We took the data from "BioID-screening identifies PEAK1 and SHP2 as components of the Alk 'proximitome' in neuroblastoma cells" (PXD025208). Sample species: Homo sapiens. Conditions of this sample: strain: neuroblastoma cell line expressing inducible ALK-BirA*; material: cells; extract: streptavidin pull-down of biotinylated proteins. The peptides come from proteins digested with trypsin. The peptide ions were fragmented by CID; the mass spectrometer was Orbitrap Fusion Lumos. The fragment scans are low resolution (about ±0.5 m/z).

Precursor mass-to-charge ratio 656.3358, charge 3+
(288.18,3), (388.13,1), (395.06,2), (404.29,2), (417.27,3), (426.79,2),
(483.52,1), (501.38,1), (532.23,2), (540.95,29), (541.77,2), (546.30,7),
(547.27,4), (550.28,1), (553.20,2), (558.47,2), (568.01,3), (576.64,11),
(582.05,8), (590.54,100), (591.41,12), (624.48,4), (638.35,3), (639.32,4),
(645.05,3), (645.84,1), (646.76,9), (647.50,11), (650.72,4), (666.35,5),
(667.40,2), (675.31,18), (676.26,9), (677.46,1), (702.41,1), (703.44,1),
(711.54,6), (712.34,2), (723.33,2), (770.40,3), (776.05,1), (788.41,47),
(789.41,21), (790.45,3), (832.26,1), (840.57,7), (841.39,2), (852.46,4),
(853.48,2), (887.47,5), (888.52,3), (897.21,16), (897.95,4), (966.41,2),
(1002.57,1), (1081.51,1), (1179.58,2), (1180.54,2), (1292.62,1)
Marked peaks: 288.18: y2+ +IR, 417.27: y3+ +E, 546.30: y4+ +E, 675.31: y5+ +E, 788.41: y6+ +I, 887.47: y7+ +V, 558.47: y9++ +NN, 404.29: b1+ +[TMTpro]-V, 553.20: b2+ +C[Methylthio], 666.35: b3+ +I, 852.46: b5+ +GE, 966.41: b6+ +N, 540.95: b7++ +N, 1179.58: b8+ +V, 590.54: b8++, 1292.62: b9+ +I, 646.76: b9++, 711.54: b10++ +E, 840.57: b12++ +EE, 897.21: b13++ +I, 770.40: y6-H2O+, 667.40: b3+ M+1, 676.26: y5+ M+1, 789.41: y6+ M+1, 853.48: b5+ M+1, 888.52: y7+ M+1
Call: [TMTpro]-VC[Methylthio]IGENNVIEEEIR [confident]
Chemical formula: C76[13C]7H140N20[15N]2O28S2; Monoisotopic mass: 1965.9824 Da; Error: +1.6 ppm; Backbone bonds with an ion: 12 of 13; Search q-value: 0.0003; Protein match: ALK tyrosine kinase receptor (ALK, Q9UM73); Organism: Homo sapiens; Residues whose order the peaks leave open: G4-E5